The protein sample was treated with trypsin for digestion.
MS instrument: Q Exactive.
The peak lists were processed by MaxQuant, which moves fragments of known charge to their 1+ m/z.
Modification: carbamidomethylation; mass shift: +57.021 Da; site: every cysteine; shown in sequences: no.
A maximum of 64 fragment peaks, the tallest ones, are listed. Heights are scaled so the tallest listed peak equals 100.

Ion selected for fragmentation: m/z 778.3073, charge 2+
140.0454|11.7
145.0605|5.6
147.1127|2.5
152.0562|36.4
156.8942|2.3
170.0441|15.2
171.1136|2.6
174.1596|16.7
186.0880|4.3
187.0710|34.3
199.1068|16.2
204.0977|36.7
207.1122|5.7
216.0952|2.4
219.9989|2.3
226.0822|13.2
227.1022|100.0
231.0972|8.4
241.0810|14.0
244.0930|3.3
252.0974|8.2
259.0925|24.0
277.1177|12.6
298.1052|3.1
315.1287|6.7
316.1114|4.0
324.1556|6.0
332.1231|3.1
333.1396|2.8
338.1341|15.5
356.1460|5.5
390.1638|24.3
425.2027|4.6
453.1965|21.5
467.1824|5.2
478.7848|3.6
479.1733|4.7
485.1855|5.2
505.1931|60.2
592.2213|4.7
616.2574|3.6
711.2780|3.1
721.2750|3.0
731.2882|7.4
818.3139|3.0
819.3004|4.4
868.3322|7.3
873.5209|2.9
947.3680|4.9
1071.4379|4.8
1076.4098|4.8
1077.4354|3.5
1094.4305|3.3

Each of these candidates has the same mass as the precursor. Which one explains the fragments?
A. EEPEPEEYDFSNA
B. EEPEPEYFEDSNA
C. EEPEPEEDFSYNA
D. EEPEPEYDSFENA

EEPEPEYDSFENA, option D. Matched b and y ions: 6 for A, 6 for B, 6 for C and 8 for D.

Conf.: very strong
What each peak is: 204.10 = y2, 333.14 = y3, 1071.44 = y9, 259.09 = b2, 356.15 = b3, 485.19 = b4, 711.28 = b6, 1076.41 = b9, 186.09 = y2-H2O, 187.07 = y2-NH3, 315.13 = y3-H2O, 316.11 = y3-NH3, 241.08 = b2-H2O, 338.13 = b3-H2O, 467.18 = b4-H2O, 231.10 = a2, 324.16 = int. PEP, 390.16 = int. PEY, 453.20 = int. EPEP, 479.17 = int. DSFE, 505.19 = int. PEYD, 592.22 = int. PEYDS, 616.26 = int. PEPEY, 731.29 = int. PEPEYD